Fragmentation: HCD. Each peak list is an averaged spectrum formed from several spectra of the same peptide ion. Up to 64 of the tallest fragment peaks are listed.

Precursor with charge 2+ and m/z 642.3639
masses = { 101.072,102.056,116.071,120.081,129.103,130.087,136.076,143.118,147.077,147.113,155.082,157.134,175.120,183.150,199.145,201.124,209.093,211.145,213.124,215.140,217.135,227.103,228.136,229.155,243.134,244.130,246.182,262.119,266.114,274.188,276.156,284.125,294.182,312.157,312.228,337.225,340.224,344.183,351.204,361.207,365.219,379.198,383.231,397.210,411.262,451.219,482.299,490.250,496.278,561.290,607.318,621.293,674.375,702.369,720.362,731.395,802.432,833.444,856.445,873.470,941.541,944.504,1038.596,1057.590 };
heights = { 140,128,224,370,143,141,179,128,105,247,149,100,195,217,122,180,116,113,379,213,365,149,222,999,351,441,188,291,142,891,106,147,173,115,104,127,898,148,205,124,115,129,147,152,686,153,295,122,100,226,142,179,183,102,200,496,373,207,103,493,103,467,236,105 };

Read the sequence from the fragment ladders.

Precursor m/z 642.3639, charge 2+, neutral mass 1282.713 Da.

We read the y series from the C-terminus, starting from water plus a proton (19.018):
y1 147.113: +128.095 = K
y2 246.182: +99.069 = V
y3 361.207: +115.025 = D
y4 490.250: +129.043 = E
y5 561.290: +71.040 = A
y6 674.375: +113.085 = L/I
y7 731.395: +57.020 = G
y8 802.432: +71.037 = A
y9 873.470: +71.038 = A
y10 944.504: +71.034 = A
y11 1057.590: +113.086 = L/I
Remaining mass between the last y ion and MH+: 226.13 = a stretch that the mass alone does not identify

b series, read from the N-terminus, starting from a proton (1.007):
b? 340.224: +339.217 = a stretch that the mass alone does not identify
b? 411.262: +71.038 = A
b? 482.299: +71.037 = A

Putting the steps together: (226.13 Da)LAAAGLAEDVK. This is not a full sequence. Read L as L or I.

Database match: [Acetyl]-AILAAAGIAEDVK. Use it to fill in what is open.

226.13 = [Acetyl]-AI (calculated 226.132)
Calculated mass 1282.713 Da; observed 1282.713 Da.

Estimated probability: 0.99
Fragment annotation:
imm E: 102.06
y1-18: 129.10
y1-17: 130.09
y1: 147.11
a2: 199.15
y2-17: 229.16
y2: 246.18
a3: 312.23
b3: 340.22
y3-17: 344.18
y3: 361.21
b4: 411.26
b5: 482.30
y4: 490.25
y5: 561.29
y6: 674.38
y7: 731.40
y8: 802.43
y9-17: 856.45
y9: 873.47
y10: 944.50
y11: 1057.59